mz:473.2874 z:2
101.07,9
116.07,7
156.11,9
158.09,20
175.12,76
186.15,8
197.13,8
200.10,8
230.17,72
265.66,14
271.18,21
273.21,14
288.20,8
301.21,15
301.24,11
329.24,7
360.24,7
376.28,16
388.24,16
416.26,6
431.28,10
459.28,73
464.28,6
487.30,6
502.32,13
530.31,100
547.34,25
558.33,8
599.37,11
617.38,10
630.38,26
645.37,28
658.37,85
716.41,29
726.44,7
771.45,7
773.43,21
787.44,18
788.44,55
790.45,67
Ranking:
1. (+229.16)-ASAAQLR (almost certain)
PTMs: a TMT 6/10/11-plex tag on the N-terminus
Calculated mass: 944.5606 Da
Mass error: -0.4 ppm
Precursor neutral mass: 944.560 Da
Order not fixed by the main ion series: none
Matched peaks: 530.31 -> b4; 658.37 -> b5; 175.12 -> y1; 459.28 -> b3; 230.17 -> cleaved tag; 645.37 -> y6; 630.38 -> a5; 271.18 -> y2-NH3; 158.09 -> y1-NH3; 388.24 -> b2; 301.21 -> b1; 273.21 -> a1; 502.32 -> a4; 431.28 -> a3; 101.07 -> imm. Q; 288.20 -> y2; 558.33 -> y5; 200.10 -> int. AQ; 771.45 -> b6; 360.24 -> a2; 487.30 -> y4; 464.28 -> precursor-H2O 2+; 416.26 -> y3

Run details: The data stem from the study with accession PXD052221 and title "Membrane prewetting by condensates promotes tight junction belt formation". Organism of origin: Canis lupus familiaris. Conditions of this sample: strain: MDCK-II. Proteolysis: trypsin. Recorded on Orbitrap Fusion Lumos.